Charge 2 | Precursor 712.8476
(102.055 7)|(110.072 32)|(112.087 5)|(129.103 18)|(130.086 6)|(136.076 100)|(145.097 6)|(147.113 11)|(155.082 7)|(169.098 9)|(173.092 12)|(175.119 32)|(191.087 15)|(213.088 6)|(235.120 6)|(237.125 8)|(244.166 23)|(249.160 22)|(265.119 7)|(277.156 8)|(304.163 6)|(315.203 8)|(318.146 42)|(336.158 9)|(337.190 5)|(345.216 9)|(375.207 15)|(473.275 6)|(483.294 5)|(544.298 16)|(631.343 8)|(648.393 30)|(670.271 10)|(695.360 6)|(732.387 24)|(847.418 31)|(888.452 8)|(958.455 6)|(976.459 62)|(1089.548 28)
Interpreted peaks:
imm(E) 102.055
y1-H2O 129.103
y1-NH3 130.086
imm(Y) 136.076
a2 145.097
y1 147.113
b2-H2O 155.082
b2 173.092
int(TY-CO) 237.125
y2 244.166
int(YL-CO) 249.160
int(TY) 265.119
int(YL) 277.156
b3-H2O 318.146
b3 336.158
y3 345.216
y6 631.343
y7 732.387
y8 847.418
y9-H2O 958.455
y9 976.459
y10 1089.548
Top candidate: ATYLEDTGQTTPK, probability 99%
Mods: none
Elemental formula: C61H97N15O24
Calculated monoisotopic mass: 1423.6831 Da
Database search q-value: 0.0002
Source protein: histidine kinase (cseC1, A0ABY3Z0S9)
Residues: 91-103
Organism: Streptomyces rimosus
Measured neutral mass: 1423.681 Da

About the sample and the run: Organism: Streptomyces rimosus subsp. rimosus. Sample conditions: material: cells. Protein digestion was performed with trypsin. MS used: Q Exactive HF. Processing: isotope clusters collapsed and converted to charge 1; other peaks left as measured.